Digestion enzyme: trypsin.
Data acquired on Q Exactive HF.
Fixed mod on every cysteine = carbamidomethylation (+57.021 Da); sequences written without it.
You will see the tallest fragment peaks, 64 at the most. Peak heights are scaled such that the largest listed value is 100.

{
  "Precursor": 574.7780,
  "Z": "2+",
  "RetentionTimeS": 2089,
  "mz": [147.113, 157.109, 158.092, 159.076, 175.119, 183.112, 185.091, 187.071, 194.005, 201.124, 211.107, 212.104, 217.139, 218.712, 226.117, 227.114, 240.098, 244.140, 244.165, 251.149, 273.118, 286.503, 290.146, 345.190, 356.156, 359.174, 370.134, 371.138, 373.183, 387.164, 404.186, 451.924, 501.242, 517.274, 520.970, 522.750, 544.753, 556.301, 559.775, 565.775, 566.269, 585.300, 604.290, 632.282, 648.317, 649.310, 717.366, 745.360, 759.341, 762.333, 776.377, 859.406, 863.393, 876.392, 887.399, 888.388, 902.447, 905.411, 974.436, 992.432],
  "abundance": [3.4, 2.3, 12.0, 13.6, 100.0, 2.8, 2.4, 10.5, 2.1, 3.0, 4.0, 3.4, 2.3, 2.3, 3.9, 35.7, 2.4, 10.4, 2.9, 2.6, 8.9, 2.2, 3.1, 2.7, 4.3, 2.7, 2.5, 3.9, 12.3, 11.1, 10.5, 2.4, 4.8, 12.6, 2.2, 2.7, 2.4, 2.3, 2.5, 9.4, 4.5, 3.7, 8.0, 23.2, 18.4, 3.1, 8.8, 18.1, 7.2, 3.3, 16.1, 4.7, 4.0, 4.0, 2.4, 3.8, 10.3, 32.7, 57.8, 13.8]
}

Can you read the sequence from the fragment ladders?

Precursor (2+) at m/z 574.7780: neutral mass 1147.541 Da.

From the C-terminus, the y series, with water plus one proton (19.018) as its origin:
y1 175.119: +156.101 = R
y2 290.146: +115.027 = D
y3 404.186: +114.040 = N
y4 517.274: +113.088 = L/I
y5 648.317: +131.043 = M
y6 776.377: +128.060 = Q
y7 905.411: +129.034 = E
The gap from the last y ion to the whole peptide (MH+) is 243.14, which corresponds to a gap that could be D + K, or R + S

b ladder (N-terminus first), start = proton (1.007):
b2 244.140: +243.133 = a gap that could be D + K, or R + S
b3 373.183: +129.043 = E
b4 501.242: +128.059 = Q
b5 632.282: +131.040 = M
b6 745.360: +113.078 = L/I
b7 859.406: +114.046 = N
b8 974.436: +115.030 = D
Subtracting water and the last b ion from MH+: 156.10 = R

The steps fix <gap 243.133>EQMLNDR, where a mass stands for residues that they leave open. L stands for leucine or isoleucine, which have the same mass.

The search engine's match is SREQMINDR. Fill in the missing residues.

The gap of 243.133 is SR, calculated 243.133.
Calculated mass 1147.540 Da; observed 1147.541 Da.

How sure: 99%
Interpreted peaks:
157.109  y1-H2O
158.092  y1-NH3
175.119  y1
227.114  b2-NH3
244.140  b2
273.118  y2-NH3
290.146  y2
345.190  a3
356.156  b3-NH3
359.174  internal MIN
373.183  b3
387.164  y3-NH3
404.186  y3
501.242  b4
517.274  y4
522.750  y8-NH3++
565.775  p-H2O++
566.269  p-NH3++
604.290  a5
632.282  b5
648.317  y5
717.366  a6
745.360  b6
759.341  y6-NH3
776.377  y6
859.406  b7
887.399  y7-H2O
888.388  y7-NH3
905.411  y7
974.436  b8